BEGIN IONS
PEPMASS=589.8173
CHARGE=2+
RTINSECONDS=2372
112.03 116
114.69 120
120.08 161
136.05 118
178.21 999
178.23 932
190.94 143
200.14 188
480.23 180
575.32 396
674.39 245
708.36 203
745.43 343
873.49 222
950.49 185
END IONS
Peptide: TGFQAVTGK(gg)R (0.90)
Chemical formula: C50H83N17O16
Calculated mass: 1177.6204 Da
Mass error: -0.3 ppm
Share of listed intensity explained: 30%
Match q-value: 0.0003
Protein match: Eukaryotic translation initiation factor 2 subunit 2 (EIF2S2, P20042)
Location: 316-325
Species: Homo sapiens
Marked peaks: 575.32 -> y4, 745.43 -> y6, 674.39 -> y5, 873.49 -> y7, 120.08 -> Imm-F

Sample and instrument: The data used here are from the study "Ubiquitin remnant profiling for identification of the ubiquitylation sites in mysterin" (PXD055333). The sample was taken from Homo sapiens. Sample details: strain: HEK293T; material: cells; genotype: mysterin RING finger mutant (H4014N) overexpression; extract: K-ε-GG ubiquitin remnant peptide enrichment. The peptides come from proteins digested with trypsin. Spectra from Orbitrap Fusion Lumos, fragmentation method HCD.